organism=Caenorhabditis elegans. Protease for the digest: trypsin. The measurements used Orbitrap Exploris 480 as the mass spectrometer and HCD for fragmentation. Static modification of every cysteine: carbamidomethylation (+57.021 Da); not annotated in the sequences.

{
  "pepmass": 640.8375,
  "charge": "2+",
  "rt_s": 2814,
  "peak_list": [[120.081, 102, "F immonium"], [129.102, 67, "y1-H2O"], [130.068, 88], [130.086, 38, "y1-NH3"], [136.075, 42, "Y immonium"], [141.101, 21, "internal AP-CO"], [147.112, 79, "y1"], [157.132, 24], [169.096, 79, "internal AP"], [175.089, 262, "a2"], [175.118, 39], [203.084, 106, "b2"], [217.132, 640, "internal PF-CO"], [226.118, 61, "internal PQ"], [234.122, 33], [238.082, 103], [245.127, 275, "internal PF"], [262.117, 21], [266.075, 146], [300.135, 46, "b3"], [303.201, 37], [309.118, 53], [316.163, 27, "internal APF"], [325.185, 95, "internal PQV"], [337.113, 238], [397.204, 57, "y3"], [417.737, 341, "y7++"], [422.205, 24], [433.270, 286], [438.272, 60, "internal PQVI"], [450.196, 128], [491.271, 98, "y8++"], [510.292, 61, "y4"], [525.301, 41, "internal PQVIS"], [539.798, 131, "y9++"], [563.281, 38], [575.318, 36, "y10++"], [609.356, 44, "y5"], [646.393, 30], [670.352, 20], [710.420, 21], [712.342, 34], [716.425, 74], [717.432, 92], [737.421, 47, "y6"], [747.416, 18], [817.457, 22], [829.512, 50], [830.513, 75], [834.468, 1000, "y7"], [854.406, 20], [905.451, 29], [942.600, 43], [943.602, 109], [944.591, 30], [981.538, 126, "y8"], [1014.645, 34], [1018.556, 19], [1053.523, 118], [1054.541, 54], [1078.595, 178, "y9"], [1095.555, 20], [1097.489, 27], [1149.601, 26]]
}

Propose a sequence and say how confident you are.
MAPFPQVISYK - high

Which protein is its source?
Uncharacterized protein C45G9.5 (C45G9.5, Q09278), residues 69 to 79.

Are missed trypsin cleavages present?
None present.

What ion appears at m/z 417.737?
m/z 417.737 represents y7++, namely the last 7 residues (PQVISYK), charge 2+.